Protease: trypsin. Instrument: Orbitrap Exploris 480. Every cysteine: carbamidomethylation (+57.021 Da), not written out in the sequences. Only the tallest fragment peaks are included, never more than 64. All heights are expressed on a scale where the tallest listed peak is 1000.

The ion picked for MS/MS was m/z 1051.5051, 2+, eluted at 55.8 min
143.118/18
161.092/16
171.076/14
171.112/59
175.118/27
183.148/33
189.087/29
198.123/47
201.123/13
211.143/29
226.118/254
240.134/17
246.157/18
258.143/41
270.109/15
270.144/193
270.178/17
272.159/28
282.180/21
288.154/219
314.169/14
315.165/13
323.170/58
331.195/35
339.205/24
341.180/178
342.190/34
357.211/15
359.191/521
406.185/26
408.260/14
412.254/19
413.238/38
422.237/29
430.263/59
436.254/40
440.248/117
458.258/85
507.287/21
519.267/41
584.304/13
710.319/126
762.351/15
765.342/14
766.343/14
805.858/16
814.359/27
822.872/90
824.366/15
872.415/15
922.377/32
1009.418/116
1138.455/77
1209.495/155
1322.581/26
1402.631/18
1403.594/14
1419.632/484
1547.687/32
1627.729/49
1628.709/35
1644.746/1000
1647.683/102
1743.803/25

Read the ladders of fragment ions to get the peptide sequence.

The 2+ precursor at m/z 1051.5051 corresponds to a neutral mass of 2100.996 Da.

y ions read from the C-terminal end; the starting point is water plus a proton (19.018):
y1 175.118: +156.100 = R
y2 246.157: +71.039 = A
y3 406.185: +160.028 = C(+57.02)
y4 519.267: +113.082 = L/I
y6 762.351: +243.084 = possibly D + Q, or E + N, or G + W
y7 922.377: +160.026 = C(+57.02)
y8 1009.418: +87.041 = S
y9 1138.455: +129.037 = E
y10 1209.495: +71.040 = A
y11 1322.581: +113.086 = L/I
y12 1419.632: +97.051 = P
y13 1547.687: +128.055 = Q
y14 1644.746: +97.059 = P
y15 1743.803: +99.057 = V
Step from the final y ion to the whole peptide (MH+): 358.20 = a stretch that the mass alone does not identify

Take a proton (1.007) as the start and read the b series from the N-terminus:
b2 189.087: +188.080 = possibly G + M, or S + T
b3 288.154: +99.067 = V
b4 359.191: +71.037 = A
b5 458.258: +99.067 = V

Reading, N- to C-terminus: [188.080]VAVPQPLAESC[243.084]LCAR (unresolved stretches are given as masses). Each L may be isoleucine.

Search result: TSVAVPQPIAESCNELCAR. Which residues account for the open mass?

The gap of 188.080 is TS, calculated 188.080.
The gap of 243.084 is NE, calculated 243.086.
Calculated mass 2100.993 Da; observed 2100.996 Da.

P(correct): 0.99
Fragment ions: 175.118: y(1) +R, 246.157: y(2) +A, 406.185: y(3) +C, 519.267: y(4) +L, 762.351: y(6) +NE, 922.377: y(7) +C, 1009.418: y(8) +S, 1138.455: y(9) +E, 1209.495: y(10) +A, 1322.581: y(11) +I, 1419.632: y(12) +P, 710.319: y(12)²⁺, 1547.687: y(13) +Q, 1644.746: y(14) +P, 822.872: y(14)²⁺, 1743.803: y(15) +V, 872.415: y(15)²⁺, 189.087: b(2) +TS, 288.154: b(3) +V, 359.191: b(4) +A, 458.258: b(5) +V, 765.342: y(13)-H2O²⁺, 1627.729: y(14)-NH3, 814.359: y(14)-NH3²⁺, 171.076: b(2)-H2O, 270.144: b(3)-H2O, 341.180: b(4)-H2O, 440.248: b(5)-H2O, 161.092: a(2), 331.195: a(4), 430.263: a(5), 143.118: internal VA-CO, 171.112: internal VA, 183.148: internal PI-CO, 198.123: internal PQ-CO, 211.143: internal PI, 226.118: internal PQ, 240.134: internal SVA-H2O, 258.143: internal SVA, 270.178: internal VAV, 282.180: internal PIA, 314.169: internal IAE, 323.170: internal PQP, 357.211: internal SVAV, 422.237: internal VPQP, 436.254: internal PQPI, 507.287: internal PQPIA